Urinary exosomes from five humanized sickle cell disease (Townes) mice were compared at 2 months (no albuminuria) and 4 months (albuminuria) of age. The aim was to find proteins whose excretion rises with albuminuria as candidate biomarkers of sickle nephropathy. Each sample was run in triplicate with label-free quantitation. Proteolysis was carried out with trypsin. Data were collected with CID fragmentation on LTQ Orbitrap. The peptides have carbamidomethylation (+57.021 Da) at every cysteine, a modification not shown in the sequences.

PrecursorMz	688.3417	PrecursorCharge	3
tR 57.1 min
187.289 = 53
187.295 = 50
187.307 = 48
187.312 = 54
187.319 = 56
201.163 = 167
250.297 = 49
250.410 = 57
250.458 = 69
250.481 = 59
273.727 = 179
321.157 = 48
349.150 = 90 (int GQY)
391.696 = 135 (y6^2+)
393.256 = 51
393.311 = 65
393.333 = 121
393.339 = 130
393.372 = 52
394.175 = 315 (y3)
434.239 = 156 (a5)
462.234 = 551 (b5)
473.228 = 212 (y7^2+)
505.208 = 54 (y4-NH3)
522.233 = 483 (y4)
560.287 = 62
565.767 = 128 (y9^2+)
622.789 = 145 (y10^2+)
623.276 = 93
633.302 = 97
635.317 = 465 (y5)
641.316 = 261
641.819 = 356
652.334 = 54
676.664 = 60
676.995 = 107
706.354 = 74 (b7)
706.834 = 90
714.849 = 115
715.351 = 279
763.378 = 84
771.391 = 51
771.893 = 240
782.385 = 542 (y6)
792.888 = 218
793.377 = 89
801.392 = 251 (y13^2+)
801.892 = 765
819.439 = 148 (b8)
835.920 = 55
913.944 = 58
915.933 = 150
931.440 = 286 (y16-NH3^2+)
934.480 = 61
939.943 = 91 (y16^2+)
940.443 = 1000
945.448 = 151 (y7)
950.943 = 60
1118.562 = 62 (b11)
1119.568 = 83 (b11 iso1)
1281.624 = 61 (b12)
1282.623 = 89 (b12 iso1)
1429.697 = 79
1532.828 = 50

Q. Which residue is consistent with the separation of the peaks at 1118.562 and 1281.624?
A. The two peaks differ by 163.062; this matches tyrosine (Y), residue mass 163.063.

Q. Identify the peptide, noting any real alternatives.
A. AIGGYPFLNGQYFIQCSK
Probability: 99%

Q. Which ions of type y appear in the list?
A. y3, y4, y5, y6, y7, y9, y10, y13 and y16.

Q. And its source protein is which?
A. Napsin-A (Napsa, O09043), residues 297 to 314.

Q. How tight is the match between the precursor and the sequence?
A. theoretical_mz=688.3400; error=+2.4 ppm.

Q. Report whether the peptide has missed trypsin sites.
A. Zero.